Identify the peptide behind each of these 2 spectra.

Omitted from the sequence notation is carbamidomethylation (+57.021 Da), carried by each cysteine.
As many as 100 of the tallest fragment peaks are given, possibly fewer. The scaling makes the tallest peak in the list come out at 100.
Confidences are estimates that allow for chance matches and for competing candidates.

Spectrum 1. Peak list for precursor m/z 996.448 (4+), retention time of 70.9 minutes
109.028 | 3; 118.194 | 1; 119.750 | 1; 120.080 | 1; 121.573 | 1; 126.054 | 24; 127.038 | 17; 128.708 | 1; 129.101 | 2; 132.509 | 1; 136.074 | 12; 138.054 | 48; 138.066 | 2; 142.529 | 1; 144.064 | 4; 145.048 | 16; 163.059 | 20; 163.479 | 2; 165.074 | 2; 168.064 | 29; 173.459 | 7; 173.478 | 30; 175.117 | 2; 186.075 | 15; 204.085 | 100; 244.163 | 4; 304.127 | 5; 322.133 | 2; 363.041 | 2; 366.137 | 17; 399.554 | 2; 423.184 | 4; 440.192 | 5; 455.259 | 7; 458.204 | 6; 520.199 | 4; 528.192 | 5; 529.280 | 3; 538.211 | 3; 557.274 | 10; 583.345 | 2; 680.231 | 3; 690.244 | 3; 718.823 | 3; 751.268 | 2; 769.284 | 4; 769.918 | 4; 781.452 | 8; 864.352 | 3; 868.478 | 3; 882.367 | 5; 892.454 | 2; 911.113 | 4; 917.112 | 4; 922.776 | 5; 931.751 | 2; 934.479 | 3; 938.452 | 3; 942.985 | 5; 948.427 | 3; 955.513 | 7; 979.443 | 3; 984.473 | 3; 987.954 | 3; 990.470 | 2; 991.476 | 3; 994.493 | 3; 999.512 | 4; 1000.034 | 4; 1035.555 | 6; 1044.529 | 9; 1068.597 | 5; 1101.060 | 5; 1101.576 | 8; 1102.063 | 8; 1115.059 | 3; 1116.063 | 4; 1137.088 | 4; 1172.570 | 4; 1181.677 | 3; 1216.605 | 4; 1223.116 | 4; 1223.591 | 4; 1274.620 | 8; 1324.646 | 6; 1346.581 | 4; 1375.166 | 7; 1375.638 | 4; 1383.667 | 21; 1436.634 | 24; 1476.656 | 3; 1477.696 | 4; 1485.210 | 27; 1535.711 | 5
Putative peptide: GTYTDCAITN[Glycan:HexNAc2Hex5]MTQQLLSSPTKPNPK [90%]
Monoisotopic mass: 3981.7593 Da
Matched intensity: 54%
Protein's organism: Labeo rohita
Precursor neutral mass: 3981.763 Da
Labelled peaks: 129.101 = y1-H2O, 136.074 = Imm-Y, 138.054 = HexNAc fragment oxonium, 144.064 = HexNAc fragment oxonium, 168.064 = HexNAc-2H2O oxonium, 186.075 = HexNAc-H2O oxonium, 204.085 = HexNAc oxonium, 244.163 = y2, 304.127 = b3-H2O, 366.137 = HexHexNAc oxonium, 423.184 = b4, 455.259 = y4, 520.199 = b5-H2O, 528.192 = Hex2HexNAc oxonium, 538.211 = b5, 583.345 = y5, 680.231 = b6-H2O, 751.268 = b7-H2O, 769.284 = b7, 769.918 = y14++, 781.452 = y7, 864.352 = b8-H2O, 868.478 = y8, 882.367 = b8, 922.776 = Y0+++, 934.479 = y17-NH3++, 942.985 = y17++, 955.513 = y9, 990.470 = Y1+++, 1068.597 = y10, 1115.059 = y20++, 1172.570 = y21++, 1181.677 = y11, 1223.116 = y22++, 1383.667 = Y0++, 1485.210 = Y1++

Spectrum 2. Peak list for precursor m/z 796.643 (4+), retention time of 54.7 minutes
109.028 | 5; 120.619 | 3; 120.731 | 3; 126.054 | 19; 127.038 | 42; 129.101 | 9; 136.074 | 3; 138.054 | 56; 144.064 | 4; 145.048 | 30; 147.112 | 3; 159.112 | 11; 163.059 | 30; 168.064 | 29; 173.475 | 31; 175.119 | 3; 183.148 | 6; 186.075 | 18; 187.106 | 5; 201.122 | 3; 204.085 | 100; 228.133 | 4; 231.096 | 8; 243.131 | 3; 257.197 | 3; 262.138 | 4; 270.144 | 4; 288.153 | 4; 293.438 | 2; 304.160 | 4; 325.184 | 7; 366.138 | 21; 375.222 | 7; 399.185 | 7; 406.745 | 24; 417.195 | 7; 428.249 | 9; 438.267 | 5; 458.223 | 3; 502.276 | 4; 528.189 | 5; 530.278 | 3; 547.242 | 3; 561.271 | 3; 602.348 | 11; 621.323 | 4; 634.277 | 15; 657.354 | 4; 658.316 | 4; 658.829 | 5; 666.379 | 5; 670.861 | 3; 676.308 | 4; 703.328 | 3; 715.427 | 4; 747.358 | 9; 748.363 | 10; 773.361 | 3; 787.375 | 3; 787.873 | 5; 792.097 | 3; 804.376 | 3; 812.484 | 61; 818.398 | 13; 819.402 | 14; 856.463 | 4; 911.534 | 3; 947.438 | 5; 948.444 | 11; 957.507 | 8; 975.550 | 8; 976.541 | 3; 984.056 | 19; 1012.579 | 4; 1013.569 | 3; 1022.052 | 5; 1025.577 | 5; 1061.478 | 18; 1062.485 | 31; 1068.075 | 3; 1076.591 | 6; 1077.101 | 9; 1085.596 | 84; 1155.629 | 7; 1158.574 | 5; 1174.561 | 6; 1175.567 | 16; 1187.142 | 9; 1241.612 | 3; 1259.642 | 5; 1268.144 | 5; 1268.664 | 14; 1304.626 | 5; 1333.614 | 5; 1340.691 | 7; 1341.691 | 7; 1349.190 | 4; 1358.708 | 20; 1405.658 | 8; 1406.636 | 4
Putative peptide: KKPSTDLN[Glycan:HexNAc2Hex5]ATVPINILDK [90%]
Monoisotopic mass: 3182.5328 Da
Matched intensity: 47%
Precursor neutral mass: 3182.543 Da
Labelled peaks: 129.101 = b2++, 138.054 = HexNAc fragment oxonium, 144.064 = HexNAc fragment oxonium, 147.112 = y1, 168.064 = HexNAc-2H2O oxonium, 186.075 = HexNAc-H2O oxonium, 201.122 = int(TV), 204.085 = HexNAc oxonium, 228.133 = int(LN), 257.197 = b2, 262.138 = y2, 325.184 = int(PIN), 366.138 = HexHexNAc oxonium, 375.222 = y3, 406.745 = y7++, 417.195 = int(STDL), 438.267 = int(PINI), 528.189 = Hex2HexNAc oxonium, 602.348 = y5, 657.354 = b6, 666.379 = int(PINILD), 715.427 = y6, 812.484 = y7, 984.056 = Y0++, 1085.596 = Y1++, 1155.629 = b11, 1187.142 = Y2++, 1349.190 = Y4++

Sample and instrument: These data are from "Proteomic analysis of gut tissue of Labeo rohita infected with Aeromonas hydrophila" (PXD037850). The sample derives from Labeo rohita. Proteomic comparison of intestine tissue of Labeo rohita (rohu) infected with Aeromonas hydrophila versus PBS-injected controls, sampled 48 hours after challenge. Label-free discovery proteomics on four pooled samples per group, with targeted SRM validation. SDS lysis, FASP trypsin digestion, C18 tip cleanup; 1 ug peptides on Easy-nLC 1200 with Orbitrap Fusion, 120 min gradient, DDA, label-free quantification. Sample details: material: intestine tissue; treatment: vehicle (PBS injection); time: 48 hours post infection. The digest was prepared with trypsin. Acquired on Orbitrap Fusion with HCD.